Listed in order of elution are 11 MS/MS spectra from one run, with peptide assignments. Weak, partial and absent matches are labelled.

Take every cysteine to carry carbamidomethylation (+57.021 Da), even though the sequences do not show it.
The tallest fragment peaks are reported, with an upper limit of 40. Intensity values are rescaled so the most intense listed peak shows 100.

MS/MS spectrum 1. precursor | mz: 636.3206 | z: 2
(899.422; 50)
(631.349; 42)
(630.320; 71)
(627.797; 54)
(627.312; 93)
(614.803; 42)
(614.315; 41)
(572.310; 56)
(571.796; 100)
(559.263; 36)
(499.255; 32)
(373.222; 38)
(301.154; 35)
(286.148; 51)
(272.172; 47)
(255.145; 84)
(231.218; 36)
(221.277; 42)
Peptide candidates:
1. ERQEVAGETPR: very high
Modifications: none
Explained intensity: 62%
Backbone bonds with an ion: 5 of 10
Species: Streptococcus pneumoniae
Measured neutral mass: 1270.627 Da
Order not shown by the fragments: Q3-V5, A6-E8, P10-R11
Assigned peaks:
(899.422; 50) b8
(631.349; 42) n/a
(630.320; 71) y6
(627.797; 54) p-NH3++
(627.312; 93) p-H2O++
(614.803; 42) n/a
(614.315; 41) n/a
(572.310; 56) n/a
(571.796; 100) y10++
(559.263; 36) n/a
(499.255; 32) n/a
(373.222; 38) y3
(301.154; 35) n/a
(286.148; 51) b2
(272.172; 47) y2
(255.145; 84) y2-NH3
(231.218; 36) n/a
(221.277; 42) n/a

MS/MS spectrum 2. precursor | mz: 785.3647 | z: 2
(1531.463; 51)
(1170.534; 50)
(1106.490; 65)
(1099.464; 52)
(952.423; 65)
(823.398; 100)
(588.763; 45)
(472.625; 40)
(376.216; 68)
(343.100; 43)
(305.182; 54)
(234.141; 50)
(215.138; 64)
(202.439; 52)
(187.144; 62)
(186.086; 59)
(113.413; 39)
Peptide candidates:
1. ITGQAM[Oxidation]EGGGFEAASK: high
Modifications: oxidation on M6
Explained intensity: 60%
Backbone bonds with an ion: 7 of 15
Species: Streptococcus pneumoniae
Measured neutral mass: 1568.715 Da
Order not shown by the fragments: I1-T2, G3-A5, G8-E12, S15-K16
Assigned peaks:
(1531.463; 51) n/a
(1170.534; 50) n/a
(1106.490; 65) n/a
(1099.464; 52) y11
(952.423; 65) y10
(823.398; 100) y9
(588.763; 45) n/a
(472.625; 40) n/a
(376.216; 68) y4
(343.100; 43) n/a
(305.182; 54) y3
(234.141; 50) y2
(215.138; 64) b2
(202.439; 52) n/a
(187.144; 62) a2
(186.086; 59) int. GQ
(113.413; 39) n/a

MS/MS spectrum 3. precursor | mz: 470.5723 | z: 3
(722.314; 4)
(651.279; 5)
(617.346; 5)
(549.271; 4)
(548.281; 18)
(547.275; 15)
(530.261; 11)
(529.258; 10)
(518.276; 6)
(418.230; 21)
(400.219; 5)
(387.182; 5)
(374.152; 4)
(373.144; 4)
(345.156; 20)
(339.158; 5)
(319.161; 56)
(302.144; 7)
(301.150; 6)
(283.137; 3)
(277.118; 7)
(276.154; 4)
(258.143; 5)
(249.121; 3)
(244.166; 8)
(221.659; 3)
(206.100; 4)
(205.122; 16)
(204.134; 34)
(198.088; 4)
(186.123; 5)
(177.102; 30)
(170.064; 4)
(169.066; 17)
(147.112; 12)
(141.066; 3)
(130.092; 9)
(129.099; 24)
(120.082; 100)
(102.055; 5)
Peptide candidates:
1. AGEHGAQAAVIEEK: high
Modifications: none
Explained intensity: 11%
Backbone bonds with an ion: 7 of 13
Species: Streptococcus pneumoniae
Measured neutral mass: 1408.695 Da
Order not shown by the fragments: A1-H4, G5-Q7, I11-E12
Assigned peaks:
(722.314; 4) b8
(651.279; 5) b7
(617.346; 5) y5
(549.271; 4) n/a
(548.281; 18) n/a
(547.275; 15) n/a
(530.261; 11) n/a
(529.258; 10) n/a
(518.276; 6) y4
(418.230; 21) n/a
(400.219; 5) n/a
(387.182; 5) y3-H2O
(374.152; 4) n/a
(373.144; 4) n/a
(345.156; 20) n/a
(339.158; 5) n/a
(319.161; 56) n/a
(302.144; 7) n/a
(301.150; 6) n/a
(283.137; 3) n/a
(277.118; 7) n/a
(276.154; 4) y2
(258.143; 5) y2-H2O
(249.121; 3) n/a
(244.166; 8) n/a
(221.659; 3) n/a
(206.100; 4) n/a
(205.122; 16) n/a
(204.134; 34) n/a
(198.088; 4) b4++
(186.123; 5) n/a
(177.102; 30) n/a
(170.064; 4) n/a
(169.066; 17) n/a
(147.112; 12) y1
(141.066; 3) n/a
(130.092; 9) n/a
(129.099; 24) n/a
(120.082; 100) n/a
(102.055; 5) immonium E

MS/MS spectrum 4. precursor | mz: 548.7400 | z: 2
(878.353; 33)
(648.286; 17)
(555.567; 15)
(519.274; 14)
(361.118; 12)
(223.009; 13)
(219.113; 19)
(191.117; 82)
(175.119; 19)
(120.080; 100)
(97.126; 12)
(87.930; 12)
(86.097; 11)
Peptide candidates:
1. AFDDENVMR: high
Modifications: none
Explained intensity: 75%
Backbone bonds with an ion: 3 of 8
Species: Streptococcus pneumoniae
Measured neutral mass: 1095.465 Da
Order not shown by the fragments: A1-F2, D3-E5, N6-M8
Assigned peaks:
(878.353; 33) y7
(648.286; 17) n/a
(555.567; 15) n/a
(519.274; 14) y4
(361.118; 12) n/a
(223.009; 13) n/a
(219.113; 19) b2
(191.117; 82) a2
(175.119; 19) y1
(120.080; 100) immonium F
(97.126; 12) n/a
(87.930; 12) n/a
(86.097; 11) n/a

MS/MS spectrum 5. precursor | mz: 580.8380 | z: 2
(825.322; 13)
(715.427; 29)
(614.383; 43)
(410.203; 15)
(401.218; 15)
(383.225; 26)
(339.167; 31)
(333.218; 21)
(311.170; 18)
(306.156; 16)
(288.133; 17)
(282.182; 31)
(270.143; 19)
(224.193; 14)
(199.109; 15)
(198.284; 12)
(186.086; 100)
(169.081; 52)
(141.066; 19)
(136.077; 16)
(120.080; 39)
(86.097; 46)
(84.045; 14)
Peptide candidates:
1. ANFITPAIVSK: high
Modifications: none
Explained intensity: 55%
Backbone bonds with an ion: 4 of 10
Species: Streptococcus pneumoniae
Measured neutral mass: 1159.661 Da
Order not shown by the fragments: A1-N2, F3-I4, P6-I8, V9-K11
Assigned peaks:
(825.322; 13) n/a
(715.427; 29) y7
(614.383; 43) y6
(410.203; 15) n/a
(401.218; 15) n/a
(383.225; 26) n/a
(339.167; 31) n/a
(333.218; 21) y3
(311.170; 18) n/a
(306.156; 16) n/a
(288.133; 17) n/a
(282.182; 31) int. PAI
(270.143; 19) int. TPA
(224.193; 14) n/a
(199.109; 15) int. TP
(198.284; 12) n/a
(186.086; 100) b2
(169.081; 52) n/a
(141.066; 19) n/a
(136.077; 16) n/a
(120.080; 39) immonium F
(86.097; 46) immonium L/I
(84.045; 14) n/a

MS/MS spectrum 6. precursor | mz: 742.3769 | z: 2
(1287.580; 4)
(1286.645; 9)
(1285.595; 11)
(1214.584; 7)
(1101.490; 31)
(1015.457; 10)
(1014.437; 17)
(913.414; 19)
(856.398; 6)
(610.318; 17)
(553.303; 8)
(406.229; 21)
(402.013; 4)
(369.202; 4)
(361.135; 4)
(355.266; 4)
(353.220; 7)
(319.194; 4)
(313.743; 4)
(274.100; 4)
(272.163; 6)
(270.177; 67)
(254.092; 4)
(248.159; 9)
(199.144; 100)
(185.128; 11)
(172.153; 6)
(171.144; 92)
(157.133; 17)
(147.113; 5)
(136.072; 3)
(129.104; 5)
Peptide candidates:
1. VVALSTGDMGFSATK: very high
Modifications: none
Explained intensity: 69%
Backbone bonds with an ion: 12 of 14
Species: Streptococcus pneumoniae
Measured neutral mass: 1482.739 Da
Order not shown by the fragments: D8-M9
Assigned peaks:
(1287.580; 4) n/a
(1286.645; 9) n/a
(1285.595; 11) y13
(1214.584; 7) y12
(1101.490; 31) y11
(1015.457; 10) n/a
(1014.437; 17) y10
(913.414; 19) y9
(856.398; 6) y8
(610.318; 17) y6
(553.303; 8) y5
(406.229; 21) y4
(402.013; 4) n/a
(369.202; 4) n/a
(361.135; 4) int. STGD
(355.266; 4) n/a
(353.220; 7) n/a
(319.194; 4) y3
(313.743; 4) n/a
(274.100; 4) n/a
(272.163; 6) n/a
(270.177; 67) b3
(254.092; 4) n/a
(248.159; 9) y2
(199.144; 100) b2
(185.128; 11) int. AL
(172.153; 6) n/a
(171.144; 92) n/a
(157.133; 17) int. AL-CO
(147.113; 5) y1
(136.072; 3) n/a
(129.104; 5) y1-H2O

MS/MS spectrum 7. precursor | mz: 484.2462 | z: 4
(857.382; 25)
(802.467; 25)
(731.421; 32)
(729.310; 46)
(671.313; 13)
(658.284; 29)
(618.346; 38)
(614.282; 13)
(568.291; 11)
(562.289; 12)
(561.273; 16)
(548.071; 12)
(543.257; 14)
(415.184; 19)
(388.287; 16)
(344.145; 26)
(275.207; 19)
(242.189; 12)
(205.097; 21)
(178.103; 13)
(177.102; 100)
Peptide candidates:
1. GFDAERDAAQAALDDLKK: high
Modifications: none
Explained intensity: 66%
Backbone bonds with an ion: 6 of 17
Species: Streptococcus pneumoniae
Measured neutral mass: 1932.956 Da
Order not shown by the fragments: G1-F2, D3-A11
Assigned peaks:
(857.382; 25) n/a
(802.467; 25) y7
(731.421; 32) y6
(729.310; 46) n/a
(671.313; 13) n/a
(658.284; 29) b6-H2O
(618.346; 38) y5
(614.282; 13) n/a
(568.291; 11) n/a
(562.289; 12) n/a
(561.273; 16) n/a
(548.071; 12) n/a
(543.257; 14) n/a
(415.184; 19) int. ALDD
(388.287; 16) y3
(344.145; 26) int. LDD
(275.207; 19) y2
(242.189; 12) n/a
(205.097; 21) b2
(178.103; 13) a2 iso1
(177.102; 100) a2

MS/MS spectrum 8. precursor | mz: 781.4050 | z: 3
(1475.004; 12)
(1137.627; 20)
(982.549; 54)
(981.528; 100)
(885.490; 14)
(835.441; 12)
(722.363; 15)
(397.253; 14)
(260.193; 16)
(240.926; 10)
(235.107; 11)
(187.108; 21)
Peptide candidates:
1. SVFSGIADVNNTGVPSSLEAHLK: low
Measured neutral mass: 2341.193 Da
Assigned peaks:
(1475.004; 12) n/a
(1137.627; 20) y11
(982.549; 54) n/a
(981.528; 100) y9
(885.490; 14) n/a
(835.441; 12) n/a
(722.363; 15) n/a
(397.253; 14) y3
(260.193; 16) y2
(240.926; 10) n/a
(235.107; 11) int. FS
(187.108; 21) b2

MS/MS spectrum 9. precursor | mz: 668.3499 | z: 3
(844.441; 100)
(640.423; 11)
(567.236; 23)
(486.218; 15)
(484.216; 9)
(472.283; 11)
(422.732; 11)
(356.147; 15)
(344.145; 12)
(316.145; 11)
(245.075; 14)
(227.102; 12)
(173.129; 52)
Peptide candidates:
1. SIDEVAAFLNVPEEQTIK: low
Measured neutral mass: 2002.028 Da
Assigned peaks:
(844.441; 100) y7
(640.423; 11) n/a
(567.236; 23) n/a
(486.218; 15) n/a
(484.216; 9) n/a
(472.283; 11) y4-NH3
(422.732; 11) y7++
(356.147; 15) int. PEE
(344.145; 12) int. DEV
(316.145; 11) b3
(245.075; 14) int. DE
(227.102; 12) int. PE
(173.129; 52) a2

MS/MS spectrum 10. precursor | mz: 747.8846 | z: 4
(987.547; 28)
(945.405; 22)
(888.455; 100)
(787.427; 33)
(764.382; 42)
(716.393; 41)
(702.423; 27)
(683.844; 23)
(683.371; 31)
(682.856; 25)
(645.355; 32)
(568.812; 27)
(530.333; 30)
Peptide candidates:
1. VLDKFVAPHEVEYMQSQVTAADELIR: high
Modifications: none
Explained intensity: 62%
Backbone bonds with an ion: 9 of 25
Species: Streptococcus pneumoniae
Measured neutral mass: 2987.509 Da
Order not shown by the fragments: V1-V6, A7-E10, V11-E12, M14-Q17, V18-T19, E23-R26
Assigned peaks:
(987.547; 28) y9
(945.405; 22) n/a
(888.455; 100) n/a
(787.427; 33) y7
(764.382; 42) b13++
(716.393; 41) y6
(702.423; 27) b6
(683.844; 23) n/a
(683.371; 31) n/a
(682.856; 25) b12++
(645.355; 32) y5
(568.812; 27) b10++
(530.333; 30) y4

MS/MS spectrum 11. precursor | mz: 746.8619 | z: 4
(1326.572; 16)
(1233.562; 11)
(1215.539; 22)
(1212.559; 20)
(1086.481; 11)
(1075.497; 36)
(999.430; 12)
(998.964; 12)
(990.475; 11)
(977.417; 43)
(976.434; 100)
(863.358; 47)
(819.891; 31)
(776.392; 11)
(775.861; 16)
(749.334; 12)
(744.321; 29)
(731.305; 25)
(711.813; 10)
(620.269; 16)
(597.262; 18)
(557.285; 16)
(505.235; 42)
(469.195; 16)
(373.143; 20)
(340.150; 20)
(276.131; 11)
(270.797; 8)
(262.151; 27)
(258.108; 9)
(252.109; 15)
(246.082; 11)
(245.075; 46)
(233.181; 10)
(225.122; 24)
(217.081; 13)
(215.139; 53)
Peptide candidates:
1. ELDEQFVKDELAQLNHVIDQDNESR: high
Modifications: none
Explained intensity: 74%
Backbone bonds with an ion: 9 of 24
Species: Streptococcus pneumoniae
Measured neutral mass: 2983.418 Da
Order not shown by the fragments: E1-E10, A12-N15, D19-Q20, N22-E23, S24-R25
Assigned peaks:
(1326.572; 16) n/a
(1233.562; 11) b10
(1215.539; 22) b10-H2O
(1212.559; 20) y10
(1086.481; 11) n/a
(1075.497; 36) y9
(999.430; 12) n/a
(998.964; 12) n/a
(990.475; 11) n/a
(977.417; 43) n/a
(976.434; 100) y8
(863.358; 47) y7
(819.891; 31) y14++
(776.392; 11) n/a
(775.861; 16) y13-NH3++
(749.334; 12) n/a
(744.321; 29) b6-H2O
(731.305; 25) y6-NH3
(711.813; 10) n/a
(620.269; 16) y5
(597.262; 18) n/a
(557.285; 16) n/a
(505.235; 42) y4
(469.195; 16) b4-H2O
(373.143; 20) n/a
(340.150; 20) b3-H2O
(276.131; 11) int. QF
(270.797; 8) n/a
(262.151; 27) y2
(258.108; 9) int. EQ
(252.109; 15) int. NH
(246.082; 11) n/a
(245.075; 46) int. DE
(233.181; 10) n/a
(225.122; 24) b2-H2O
(217.081; 13) int. ES
(215.139; 53) a2

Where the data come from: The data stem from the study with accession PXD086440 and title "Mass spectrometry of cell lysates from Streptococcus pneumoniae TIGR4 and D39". Organisms in this study: Streptococcus pneumoniae TIGR4 and Streptococcus pneumoniae D39. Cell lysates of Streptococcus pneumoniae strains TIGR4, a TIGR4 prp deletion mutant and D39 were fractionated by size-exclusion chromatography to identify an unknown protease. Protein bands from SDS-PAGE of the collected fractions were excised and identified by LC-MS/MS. Enzyme: trypsin. The instrument was Q Exactive HF.